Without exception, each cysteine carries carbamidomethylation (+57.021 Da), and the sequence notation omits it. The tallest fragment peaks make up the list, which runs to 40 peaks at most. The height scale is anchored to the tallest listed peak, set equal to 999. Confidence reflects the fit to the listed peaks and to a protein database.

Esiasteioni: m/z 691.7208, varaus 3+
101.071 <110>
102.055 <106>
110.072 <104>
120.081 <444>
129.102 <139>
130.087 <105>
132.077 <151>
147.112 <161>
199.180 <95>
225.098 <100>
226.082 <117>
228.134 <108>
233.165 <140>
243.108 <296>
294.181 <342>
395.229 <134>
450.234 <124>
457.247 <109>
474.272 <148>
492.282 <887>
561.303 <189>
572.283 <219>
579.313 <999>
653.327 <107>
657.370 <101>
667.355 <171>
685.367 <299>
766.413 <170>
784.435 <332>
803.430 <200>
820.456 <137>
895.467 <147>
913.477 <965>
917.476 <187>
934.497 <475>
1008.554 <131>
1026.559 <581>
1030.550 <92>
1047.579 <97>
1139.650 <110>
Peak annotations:
147.112: y1 +K
294.181: y2 +F
395.229: y3 +T
492.282: y4 +P
579.313: y5 +S
820.456: y7 +QI
934.497: y8 +N
1047.579: y9 +L
572.283: b5
685.367: b6 +L
784.435: b7 +V
913.477: b8 +E
457.247: b8++
1026.559: b9 +L
1139.650: b10 +L
129.102: y1-H2O
130.087: y1-NH3
474.272: y4-H2O
561.303: y5-H2O
803.430: y7-NH3
917.476: y8-NH3
1030.550: y9-NH3
667.355: b6-H2O
895.467: b8-H2O
1008.554: b9-H2O
233.165: a2
657.370: a6
225.098: int SH
228.134: int LN
243.108: int NQ
101.071: imm. Q
102.055: imm. E
110.072: imm. H
120.081: imm. F
Likeliest peptide: FLSHSLVELLNQISPTFK
Posterior probability: 99%
Modifications: none
Formula: C97H153N23O27
Calculated monoisotopic mass: 2072.1306 Da
Precursor mass error: +4.8 ppm
Intensity explained: 92%
Protein match: Clustered mitochondria protein homolog (CLUH, O75153)
Protein positions: 277-294
Organism: Homo sapiens
Residues the ladder does not order: F1-S5, Q12-I13

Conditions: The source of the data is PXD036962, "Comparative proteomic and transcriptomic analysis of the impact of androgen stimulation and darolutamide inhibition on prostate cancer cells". The origin of the sample is Homo sapiens. Experimental condition: strain: VCaP; material: prostate cancer cell line. The digestion used trypsin. Instrument: Q Exactive Plus, HCD.